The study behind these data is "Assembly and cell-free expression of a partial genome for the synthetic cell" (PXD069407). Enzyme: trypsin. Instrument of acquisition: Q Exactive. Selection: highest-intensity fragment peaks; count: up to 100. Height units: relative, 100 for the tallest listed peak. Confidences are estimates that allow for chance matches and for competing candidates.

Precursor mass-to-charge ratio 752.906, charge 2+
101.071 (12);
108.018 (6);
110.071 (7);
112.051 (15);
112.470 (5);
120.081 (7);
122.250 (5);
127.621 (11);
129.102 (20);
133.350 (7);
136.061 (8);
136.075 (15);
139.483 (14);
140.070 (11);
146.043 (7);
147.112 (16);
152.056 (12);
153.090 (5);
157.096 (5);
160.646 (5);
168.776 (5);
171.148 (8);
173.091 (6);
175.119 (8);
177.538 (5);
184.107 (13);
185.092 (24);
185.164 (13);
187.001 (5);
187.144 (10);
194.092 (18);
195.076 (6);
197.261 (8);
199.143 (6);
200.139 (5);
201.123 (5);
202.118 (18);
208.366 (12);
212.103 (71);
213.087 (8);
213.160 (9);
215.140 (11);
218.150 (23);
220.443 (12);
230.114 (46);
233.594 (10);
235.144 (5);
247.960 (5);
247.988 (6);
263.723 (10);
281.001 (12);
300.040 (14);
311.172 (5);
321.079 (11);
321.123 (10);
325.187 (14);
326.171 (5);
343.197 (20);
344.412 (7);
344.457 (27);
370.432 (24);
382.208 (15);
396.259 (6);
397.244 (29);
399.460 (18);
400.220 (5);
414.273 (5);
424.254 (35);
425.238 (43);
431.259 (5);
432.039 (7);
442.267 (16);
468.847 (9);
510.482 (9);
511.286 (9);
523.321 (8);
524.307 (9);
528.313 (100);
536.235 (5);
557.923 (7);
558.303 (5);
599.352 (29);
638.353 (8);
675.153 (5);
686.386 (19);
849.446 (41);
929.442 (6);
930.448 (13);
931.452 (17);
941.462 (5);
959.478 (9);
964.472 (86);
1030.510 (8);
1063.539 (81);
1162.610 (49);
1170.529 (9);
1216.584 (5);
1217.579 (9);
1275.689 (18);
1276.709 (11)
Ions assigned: 147.11 -> y1; 218.15 -> y2; 431.26 -> y4; 528.31 -> y5; 599.35 -> y6; 686.39 -> y7; 849.45 -> y8; 964.47 -> y9; 1063.54 -> y10; 1162.61 -> y11; 1275.69 -> y12; 638.35 -> y12++; 230.11 -> b2; 343.20 -> b3; 442.27 -> b4; 129.10 -> y1-H2O; 200.14 -> y2-H2O; 201.12 -> y2-NH3; 511.29 -> y5-NH3; 212.10 -> b2-H2O; 213.09 -> b2-NH3; 325.19 -> b3-H2O; 326.17 -> b3-NH3; 424.25 -> b4-H2O; 425.24 -> b4-NH3; 523.32 -> b5-H2O; 524.31 -> b5-NH3; 959.48 -> b9-H2O; 101.07 -> a1; 202.12 -> a2; 414.27 -> a4; 171.15 -> internal VV-CO; 185.16 -> internal IV-CO; 187.14 -> internal TI-CO; 199.14 -> internal VV; 213.16 -> internal IV; 215.14 -> internal TI; 311.17 -> internal PNV; 382.21 -> internal APNV; 136.08 -> imm Y
Putative IDs:
1. QTIVVDYSAPNVAK (0.99)
Chemical formula: C67H109N17O22 | Theoretical neutral mass: 1503.7933 Da | Protein: Arginine--tRNA ligase (argS, Q8XCH2) | Precursor neutral mass: 1503.797 Da | Order not shown by the fragments: Q1-T2, N11-V12